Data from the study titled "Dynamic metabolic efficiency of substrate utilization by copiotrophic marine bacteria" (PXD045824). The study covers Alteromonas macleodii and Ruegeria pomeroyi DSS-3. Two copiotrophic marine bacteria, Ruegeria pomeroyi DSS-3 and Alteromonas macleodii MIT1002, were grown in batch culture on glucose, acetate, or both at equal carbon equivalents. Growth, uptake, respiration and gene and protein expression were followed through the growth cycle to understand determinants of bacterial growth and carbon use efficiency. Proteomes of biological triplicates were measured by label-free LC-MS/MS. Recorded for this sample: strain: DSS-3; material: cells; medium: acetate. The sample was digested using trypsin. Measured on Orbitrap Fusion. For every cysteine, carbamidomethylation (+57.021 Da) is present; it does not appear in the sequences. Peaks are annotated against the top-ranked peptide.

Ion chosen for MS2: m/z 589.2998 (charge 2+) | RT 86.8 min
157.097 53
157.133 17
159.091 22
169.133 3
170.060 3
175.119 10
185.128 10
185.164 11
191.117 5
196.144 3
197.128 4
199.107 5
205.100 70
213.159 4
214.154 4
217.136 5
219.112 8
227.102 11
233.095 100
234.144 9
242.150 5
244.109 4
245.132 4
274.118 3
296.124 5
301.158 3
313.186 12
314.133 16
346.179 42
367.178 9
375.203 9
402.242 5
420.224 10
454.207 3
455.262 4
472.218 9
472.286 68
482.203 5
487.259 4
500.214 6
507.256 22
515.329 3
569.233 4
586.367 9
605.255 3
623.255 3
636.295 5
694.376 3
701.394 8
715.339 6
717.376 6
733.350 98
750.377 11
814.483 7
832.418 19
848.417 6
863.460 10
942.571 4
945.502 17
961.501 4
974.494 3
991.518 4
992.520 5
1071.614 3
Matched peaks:
ion	m/z
y2	234.144
y3	420.224
y4	507.256
y5	636.295
y6	733.350
y6(2+)	367.178
y7	832.418
y8	945.502
b2	233.095
b3	346.179
y6-18	715.339
a2	205.100
int VP-28	169.133
int LV-28	185.164
int VP	197.128
int PE-28	199.107
int LV	213.159
int ML-28	217.136
int PE	227.102
int ML	245.132
int SW	274.118
int PES-18	296.124
int PES	314.133
int PESW	500.214
imm(W)	159.091
Candidates, best first:
1. TMLVPESWSK	99%
Theoretical neutral mass: 1176.5849 Da
Precursor mass error: +0.1 ppm
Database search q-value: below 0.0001
From protein: Glutamate synthase [NADPH] large chain (gltB, Q5LLZ6)
Residues: 330-339
Organism: Ruegeria pomeroyi
Residues the ladder does not order: T1-M2, S9-K10
Another precursor seems to contribute: ALQLYDPSLR (2+), giving y1 175.119, b2 185.128, b3 313.186, y4 472.286, y6 750.377, y7 863.460, y8 991.518